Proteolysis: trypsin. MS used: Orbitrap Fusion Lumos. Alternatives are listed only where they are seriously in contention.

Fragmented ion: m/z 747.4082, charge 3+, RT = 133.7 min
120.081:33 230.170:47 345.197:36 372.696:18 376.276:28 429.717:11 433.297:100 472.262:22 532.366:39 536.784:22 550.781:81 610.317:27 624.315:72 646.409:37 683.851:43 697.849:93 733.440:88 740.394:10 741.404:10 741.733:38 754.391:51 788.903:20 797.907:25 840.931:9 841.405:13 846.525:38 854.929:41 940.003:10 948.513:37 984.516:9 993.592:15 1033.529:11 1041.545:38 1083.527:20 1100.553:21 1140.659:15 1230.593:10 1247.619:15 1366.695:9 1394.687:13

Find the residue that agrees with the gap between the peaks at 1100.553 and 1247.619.
The distance between the peaks is 147.066, which fits the residue mass of phenylalanine (F), 147.068.

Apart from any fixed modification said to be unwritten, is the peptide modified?
Yes, it carries a TMT 6/10/11-plex tag on the N-terminus and a TMT 6/10/11-plex tag on K15.

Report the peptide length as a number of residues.
It contains 15 residues.

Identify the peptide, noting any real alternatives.
[+229.1629]-DQRDNLEFFLSNVGK[+229.1629]
Match probability: 99%
Runners-up: none

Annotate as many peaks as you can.
120.081  imm. F
230.170  intact tag
345.197  b1
372.696  b4²⁺
376.276  y1
429.717  b5²⁺
433.297  y2
532.366  y3
550.781  b7²⁺
624.315  b8²⁺
646.409  y4
697.849  b9²⁺
733.440  y5
741.404  parent-H2O³⁺
741.733  parent-NH3³⁺
754.391  b10²⁺
788.903  b11-H2O²⁺
797.907  b11²⁺
841.405  b5-NH3
846.525  y6
854.929  b12²⁺
940.003  y14-NH3²⁺
948.513  y14²⁺
993.592  y7
1083.527  b7-NH3
1100.553  b7
1140.659  y8
1230.593  b8-NH3
1247.619  b8
1366.695  a9
1394.687  b9

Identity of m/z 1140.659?
At m/z 1140.659: y8, corresponding to the last 8 residues (FFLSNVGK), charge 1+.

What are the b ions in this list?
b1, b4, b5, b7, b8, b9, b10, b11 and b12.